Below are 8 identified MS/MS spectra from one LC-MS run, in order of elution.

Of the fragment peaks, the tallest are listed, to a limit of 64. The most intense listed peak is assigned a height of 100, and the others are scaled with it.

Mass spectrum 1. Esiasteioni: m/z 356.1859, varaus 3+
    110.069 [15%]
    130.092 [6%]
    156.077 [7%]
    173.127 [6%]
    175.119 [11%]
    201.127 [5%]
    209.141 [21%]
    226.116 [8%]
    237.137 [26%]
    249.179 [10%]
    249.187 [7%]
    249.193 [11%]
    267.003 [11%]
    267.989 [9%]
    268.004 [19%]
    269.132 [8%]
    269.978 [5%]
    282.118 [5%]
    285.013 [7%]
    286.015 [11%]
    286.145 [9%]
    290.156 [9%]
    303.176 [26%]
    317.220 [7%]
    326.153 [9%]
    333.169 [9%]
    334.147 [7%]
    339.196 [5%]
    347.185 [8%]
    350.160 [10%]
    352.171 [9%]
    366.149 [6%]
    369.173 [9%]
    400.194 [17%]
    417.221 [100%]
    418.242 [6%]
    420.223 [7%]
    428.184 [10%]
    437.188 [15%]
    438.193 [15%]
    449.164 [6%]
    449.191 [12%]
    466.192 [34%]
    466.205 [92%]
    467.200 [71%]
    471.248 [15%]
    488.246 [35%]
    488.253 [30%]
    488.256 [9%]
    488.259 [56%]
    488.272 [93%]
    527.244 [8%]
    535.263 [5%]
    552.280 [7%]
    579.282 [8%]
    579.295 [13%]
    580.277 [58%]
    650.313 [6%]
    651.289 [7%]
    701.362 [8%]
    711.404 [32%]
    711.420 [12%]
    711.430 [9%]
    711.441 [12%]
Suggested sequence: HVNDLANQR
Estimated probability: 0.99
Mods: none
Monoisotopic mass: 1065.5316 Da
Explained intensity: 35%
Order taken from the database: H1-V2, N3-D4
Explained peaks: 175.12 = y1, 303.18 = y2, 417.22 = y3, 488.26 = y4, 237.14 = b2, 466.21 = b4, 579.30 = b5, 650.31 = b6, 400.19 = y3-NH3, 333.17 = b3-H2O, 334.15 = b3-NH3, 209.14 = a2, 110.07 = imm H

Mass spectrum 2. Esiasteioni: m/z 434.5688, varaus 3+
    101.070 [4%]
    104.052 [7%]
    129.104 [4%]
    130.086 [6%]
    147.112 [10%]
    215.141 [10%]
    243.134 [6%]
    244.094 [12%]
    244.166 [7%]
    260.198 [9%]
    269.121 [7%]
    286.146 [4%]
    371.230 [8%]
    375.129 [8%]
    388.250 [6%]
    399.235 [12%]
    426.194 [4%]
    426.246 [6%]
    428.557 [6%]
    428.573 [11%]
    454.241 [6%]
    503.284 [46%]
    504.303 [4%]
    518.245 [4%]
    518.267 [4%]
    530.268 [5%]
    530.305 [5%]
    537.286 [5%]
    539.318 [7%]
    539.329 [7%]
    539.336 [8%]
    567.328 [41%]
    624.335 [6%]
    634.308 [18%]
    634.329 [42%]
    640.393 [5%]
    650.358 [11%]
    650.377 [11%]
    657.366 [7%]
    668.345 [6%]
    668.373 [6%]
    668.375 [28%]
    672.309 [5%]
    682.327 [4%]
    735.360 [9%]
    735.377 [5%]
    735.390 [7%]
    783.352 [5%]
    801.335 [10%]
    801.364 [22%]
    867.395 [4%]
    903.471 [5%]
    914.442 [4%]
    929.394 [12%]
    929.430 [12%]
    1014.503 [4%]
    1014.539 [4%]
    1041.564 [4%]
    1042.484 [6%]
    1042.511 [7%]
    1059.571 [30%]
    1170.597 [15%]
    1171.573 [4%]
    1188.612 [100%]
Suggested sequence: LERPATMDQIK
Estimated probability: 0.99
Mods: none
Monoisotopic mass: 1300.6809 Da
Explained intensity: 63%
Order taken from the database: P4-A5
Explained peaks: 147.11 = y1, 260.20 = y2, 388.25 = y3, 503.28 = y4, 634.33 = y5, 735.38 = y6, 903.47 = y8, 1059.57 = y9, 1188.61 = y10, 243.13 = b2, 399.24 = b3, 567.33 = b5, 668.37 = b6, 914.44 = b8, 1042.51 = b9, 129.10 = y1-H2O, 130.09 = y1-NH3, 371.23 = y3-NH3, 1041.56 = y9-H2O, 1170.60 = y10-H2O, 1171.57 = y10-NH3, 650.36 = b6-H2O, 215.14 = a2, 539.33 = a5, 1014.50 = a9, 428.56 = p-H2O+++, 244.09 = internal DQ, 426.25 = internal RPAT, 454.24 = internal ERPA, 101.07 = imm Q, 104.05 = imm M

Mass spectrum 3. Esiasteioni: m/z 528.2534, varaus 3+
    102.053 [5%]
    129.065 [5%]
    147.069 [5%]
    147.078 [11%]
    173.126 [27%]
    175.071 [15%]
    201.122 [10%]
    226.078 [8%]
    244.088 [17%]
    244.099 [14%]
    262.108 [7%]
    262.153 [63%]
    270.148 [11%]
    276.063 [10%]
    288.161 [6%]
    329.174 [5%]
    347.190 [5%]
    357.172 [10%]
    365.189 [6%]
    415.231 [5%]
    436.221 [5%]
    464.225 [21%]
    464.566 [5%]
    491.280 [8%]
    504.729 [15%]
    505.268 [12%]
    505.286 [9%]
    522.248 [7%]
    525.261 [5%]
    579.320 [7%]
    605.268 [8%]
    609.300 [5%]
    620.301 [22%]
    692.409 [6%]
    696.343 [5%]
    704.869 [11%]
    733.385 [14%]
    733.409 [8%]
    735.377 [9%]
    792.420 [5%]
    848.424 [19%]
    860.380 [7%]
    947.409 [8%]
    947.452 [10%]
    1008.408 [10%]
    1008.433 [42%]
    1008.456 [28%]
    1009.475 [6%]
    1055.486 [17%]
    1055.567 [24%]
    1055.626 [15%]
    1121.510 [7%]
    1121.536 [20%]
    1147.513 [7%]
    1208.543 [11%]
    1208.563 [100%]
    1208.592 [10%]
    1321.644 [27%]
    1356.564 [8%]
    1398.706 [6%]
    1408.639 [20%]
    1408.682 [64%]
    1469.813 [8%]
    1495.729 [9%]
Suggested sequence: SSSISIC[Carbamidomethyl]DLDKDSR
Estimated probability: 0.99
Mods: carbamidomethylation on C7
Monoisotopic mass: 1581.7305 Da
Explained intensity: 55%
Order taken from the database: K11-D12
Explained peaks: 262.15 = y2, 505.27 = y4, 620.30 = y5, 733.39 = y6, 848.42 = y7, 1008.43 = y8, 504.73 = y8++, 1121.54 = y9, 1208.56 = y10, 1321.64 = y11, 1408.68 = y12, 1495.73 = y13, 175.07 = b2, 262.11 = b3, 1408.64 = b13, 696.34 = y12-NH3++, 244.09 = b3-H2O, 357.17 = b4-H2O, 147.08 = a2, 522.25 = p-H2O+++

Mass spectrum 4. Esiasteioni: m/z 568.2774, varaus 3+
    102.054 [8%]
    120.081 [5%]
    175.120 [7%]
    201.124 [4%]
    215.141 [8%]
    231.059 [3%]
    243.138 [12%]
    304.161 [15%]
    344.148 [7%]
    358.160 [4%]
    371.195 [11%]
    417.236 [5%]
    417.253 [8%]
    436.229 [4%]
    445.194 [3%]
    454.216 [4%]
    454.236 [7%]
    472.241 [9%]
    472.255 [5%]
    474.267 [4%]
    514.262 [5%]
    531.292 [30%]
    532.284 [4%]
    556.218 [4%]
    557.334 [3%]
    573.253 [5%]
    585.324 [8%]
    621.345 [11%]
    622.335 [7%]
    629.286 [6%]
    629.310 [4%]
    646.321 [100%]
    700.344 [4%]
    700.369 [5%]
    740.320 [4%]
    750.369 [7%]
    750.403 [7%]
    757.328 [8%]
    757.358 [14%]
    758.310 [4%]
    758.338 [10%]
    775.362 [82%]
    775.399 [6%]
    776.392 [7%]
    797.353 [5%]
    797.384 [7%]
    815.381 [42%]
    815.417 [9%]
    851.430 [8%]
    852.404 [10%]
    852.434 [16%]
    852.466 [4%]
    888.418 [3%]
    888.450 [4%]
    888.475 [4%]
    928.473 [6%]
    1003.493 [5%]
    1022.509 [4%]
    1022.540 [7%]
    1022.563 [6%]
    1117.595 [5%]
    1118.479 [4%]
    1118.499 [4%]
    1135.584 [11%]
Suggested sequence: LEQTLDDLEDNLER
Estimated probability: 0.99
Mods: none
Monoisotopic mass: 1701.8057 Da
Explained intensity: 66%
Order taken from the database: L1-E2
Explained peaks: 175.12 = y1, 304.16 = y2, 417.25 = y3, 531.29 = y4, 646.32 = y5, 775.36 = y6, 888.45 = y7, 1003.49 = y8, 1118.50 = y9, 243.14 = b2, 371.20 = b3, 472.24 = b4, 585.32 = b5, 700.34 = b6, 815.38 = b7, 928.47 = b8, 514.26 = y4-NH3, 629.29 = y5-NH3, 757.36 = y6-H2O, 758.34 = y6-NH3, 454.24 = b4-H2O, 797.38 = b7-H2O, 215.14 = a2, 557.33 = a5, 344.15 = internal LDD, 358.16 = internal DLE, 445.19 = internal TLDD

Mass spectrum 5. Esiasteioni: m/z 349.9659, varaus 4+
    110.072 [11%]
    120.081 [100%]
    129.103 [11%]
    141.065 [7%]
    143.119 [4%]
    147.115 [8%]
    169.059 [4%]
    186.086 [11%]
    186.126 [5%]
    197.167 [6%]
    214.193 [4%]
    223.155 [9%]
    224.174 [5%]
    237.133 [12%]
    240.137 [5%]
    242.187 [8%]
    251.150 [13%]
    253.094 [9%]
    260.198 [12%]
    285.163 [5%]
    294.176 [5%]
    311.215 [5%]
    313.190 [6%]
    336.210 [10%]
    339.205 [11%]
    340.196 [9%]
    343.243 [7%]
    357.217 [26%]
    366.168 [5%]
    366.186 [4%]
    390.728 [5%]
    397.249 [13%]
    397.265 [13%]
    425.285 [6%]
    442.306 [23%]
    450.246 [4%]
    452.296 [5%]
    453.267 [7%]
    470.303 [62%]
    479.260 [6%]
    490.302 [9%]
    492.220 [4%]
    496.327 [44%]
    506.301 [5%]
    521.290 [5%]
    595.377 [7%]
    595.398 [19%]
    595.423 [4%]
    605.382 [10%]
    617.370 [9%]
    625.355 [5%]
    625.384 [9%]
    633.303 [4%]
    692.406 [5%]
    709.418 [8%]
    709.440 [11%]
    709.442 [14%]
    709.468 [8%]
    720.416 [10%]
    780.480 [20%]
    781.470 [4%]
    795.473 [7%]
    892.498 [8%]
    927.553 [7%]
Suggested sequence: KLDLFANVVHIK
Estimated probability: 0.99
Mods: none
Monoisotopic mass: 1395.8238 Da
Explained intensity: 63%
Order taken from the database: K1-L2
Explained peaks: 147.12 = y1, 260.20 = y2, 397.27 = y3, 496.33 = y4, 595.40 = y5, 709.44 = y6, 780.48 = y7, 927.55 = y8, 242.19 = b2, 357.22 = b3, 470.30 = b4, 617.37 = b5, 129.10 = y1-H2O, 692.41 = y6-NH3, 224.17 = b2-H2O, 339.21 = b3-H2O, 452.30 = b4-H2O, 453.27 = b4-NH3, 214.19 = a2, 442.31 = a4, 223.16 = internal HI-CO, 251.15 = internal HI, 313.19 = internal NVV, 450.25 = internal NVVH, 110.07 = imm H, 120.08 = imm F

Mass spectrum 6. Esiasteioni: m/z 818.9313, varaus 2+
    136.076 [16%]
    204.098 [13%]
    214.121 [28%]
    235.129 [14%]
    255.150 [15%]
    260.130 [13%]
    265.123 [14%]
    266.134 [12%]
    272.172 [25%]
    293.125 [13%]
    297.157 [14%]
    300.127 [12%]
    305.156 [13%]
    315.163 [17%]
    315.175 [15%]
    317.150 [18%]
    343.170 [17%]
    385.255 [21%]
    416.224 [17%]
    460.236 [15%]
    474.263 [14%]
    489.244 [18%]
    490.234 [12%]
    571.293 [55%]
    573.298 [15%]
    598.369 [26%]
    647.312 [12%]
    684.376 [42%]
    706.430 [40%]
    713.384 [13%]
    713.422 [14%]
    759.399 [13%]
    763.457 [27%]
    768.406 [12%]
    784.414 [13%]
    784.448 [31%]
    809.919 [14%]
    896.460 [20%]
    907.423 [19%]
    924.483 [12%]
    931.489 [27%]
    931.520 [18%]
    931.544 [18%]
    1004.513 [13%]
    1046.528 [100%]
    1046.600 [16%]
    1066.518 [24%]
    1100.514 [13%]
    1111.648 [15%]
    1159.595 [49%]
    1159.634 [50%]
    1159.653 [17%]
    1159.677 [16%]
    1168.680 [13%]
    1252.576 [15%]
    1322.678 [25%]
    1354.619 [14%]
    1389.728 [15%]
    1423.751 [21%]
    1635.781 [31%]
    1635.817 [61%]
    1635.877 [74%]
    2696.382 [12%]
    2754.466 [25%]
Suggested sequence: VNTYIDFADNVLPR
Estimated probability: 0.90
Mods: none
Monoisotopic mass: 1635.8257 Da
Explained intensity: 34%
Protein match: 1,4-alpha-glucan branching enzyme (A0A0K0DWH8)
Order taken from the database: V1-N2, F7-A8, N10-V11, P13-R14
Explained peaks: 272.17 = y2, 385.26 = y3, 598.37 = y5, 713.38 = y6, 931.49 = y8, 1046.53 = y9, 1159.60 = y10, 1322.68 = y11, 214.12 = b2, 315.16 = b3, 1252.58 = b11, 571.29 = y10-H2O++, 297.16 = b3-H2O, 573.30 = b5-H2O, 907.42 = b8-NH3, 809.92 = p-H2O++, 136.08 = imm Y

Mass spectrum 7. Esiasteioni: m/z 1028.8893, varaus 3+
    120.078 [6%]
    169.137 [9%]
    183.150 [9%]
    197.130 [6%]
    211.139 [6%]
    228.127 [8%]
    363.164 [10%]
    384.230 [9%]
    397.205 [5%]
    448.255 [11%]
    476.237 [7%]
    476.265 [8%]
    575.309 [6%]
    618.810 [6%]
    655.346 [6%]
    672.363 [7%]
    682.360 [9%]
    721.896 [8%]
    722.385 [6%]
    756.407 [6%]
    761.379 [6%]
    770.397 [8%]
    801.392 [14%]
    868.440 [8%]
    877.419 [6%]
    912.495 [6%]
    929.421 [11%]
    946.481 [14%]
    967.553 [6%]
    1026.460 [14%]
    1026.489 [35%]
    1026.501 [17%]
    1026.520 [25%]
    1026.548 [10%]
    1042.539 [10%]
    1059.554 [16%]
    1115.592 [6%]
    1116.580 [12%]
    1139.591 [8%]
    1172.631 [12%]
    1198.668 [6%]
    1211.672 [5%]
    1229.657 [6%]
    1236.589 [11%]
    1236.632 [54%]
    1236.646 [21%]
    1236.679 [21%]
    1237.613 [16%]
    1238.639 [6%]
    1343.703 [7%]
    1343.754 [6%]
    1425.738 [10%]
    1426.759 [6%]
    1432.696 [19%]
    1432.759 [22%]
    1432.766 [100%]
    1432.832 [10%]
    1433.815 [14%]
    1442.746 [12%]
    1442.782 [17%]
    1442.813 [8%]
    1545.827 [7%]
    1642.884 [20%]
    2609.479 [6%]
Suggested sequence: FTNIVDAGQIGINVPIPVPLPQFSFTGSR
Estimated probability: 0.99
Mods: none
Monoisotopic mass: 3083.6444 Da
Explained intensity: 33%
Protein match: Probable methylmalonate-semialdehyde/malonate-semialdehyde dehydrogenase [acylating], mitochondrial (A0A0K0E2N6)
Order taken from the database: F1-N3, I4-V5, D6-A7, G8-Q9, P17-V18, P21-Q22, F23-R29
Explained peaks: 801.39 = y7, 1026.50 = y9, 1139.59 = y10, 1236.63 = y11, 1432.76 = y13, 1545.83 = y14, 1642.88 = y15, 363.16 = b3, 575.31 = b5, 761.38 = b7, 946.48 = b9, 1059.55 = b10, 1116.58 = b11, 1229.66 = b12, 1343.70 = b13, 1442.78 = b14, 929.42 = b9-NH3, 1042.54 = b10-NH3, 1425.74 = b14-NH3

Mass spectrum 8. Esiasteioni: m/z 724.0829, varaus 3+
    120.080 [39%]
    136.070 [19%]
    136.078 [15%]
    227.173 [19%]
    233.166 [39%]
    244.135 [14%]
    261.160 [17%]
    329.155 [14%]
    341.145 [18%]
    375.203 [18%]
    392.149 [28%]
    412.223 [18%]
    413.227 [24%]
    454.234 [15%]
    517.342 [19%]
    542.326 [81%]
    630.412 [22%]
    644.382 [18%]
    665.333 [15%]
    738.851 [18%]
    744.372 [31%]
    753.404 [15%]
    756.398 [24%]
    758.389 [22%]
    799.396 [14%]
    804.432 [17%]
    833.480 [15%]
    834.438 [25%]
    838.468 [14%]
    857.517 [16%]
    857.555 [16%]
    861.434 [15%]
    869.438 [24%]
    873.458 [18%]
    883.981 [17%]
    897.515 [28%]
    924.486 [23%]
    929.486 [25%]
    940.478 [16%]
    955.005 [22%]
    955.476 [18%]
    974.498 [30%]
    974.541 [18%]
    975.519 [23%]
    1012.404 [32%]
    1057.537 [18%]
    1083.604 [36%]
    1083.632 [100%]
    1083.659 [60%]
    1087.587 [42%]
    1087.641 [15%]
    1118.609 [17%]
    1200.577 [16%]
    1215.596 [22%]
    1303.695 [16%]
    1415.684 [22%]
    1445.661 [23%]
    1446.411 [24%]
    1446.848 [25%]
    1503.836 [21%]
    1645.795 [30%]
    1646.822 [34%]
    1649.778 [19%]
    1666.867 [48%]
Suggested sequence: LLVGGFGLC[Carbamidomethyl]GIPENLISALVK
Estimated probability: 0.90
Mods: carbamidomethylation on C9
Monoisotopic mass: 2169.2231 Da
Explained intensity: 26%
Protein match: Succinyl-CoA:3-ketoacid-coenzyme A transferase (A0A0K0DZA7)
Order taken from the database: V3-G7, L8-G10, P12-E13, N14-L15, S17-K21
Explained peaks: 517.34 = y5, 630.41 = y6, 857.56 = y8, 1083.63 = y10, 542.33 = y10++, 227.17 = b2, 644.38 = b7, 974.50 = b10, 1087.59 = b11, 341.15 = internal PEN, 120.08 = imm F

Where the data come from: Taxonomy: Strongyloides stercoralis. The sample: material: infective third-stage larvae (iL3); time: 3 days agar plate culture; extract: RapiGest SF in TEAB lysate, tryptic digest. Proteins were subjected to digestion with trypsin. For these measurements the instrument was TripleTOF 5600.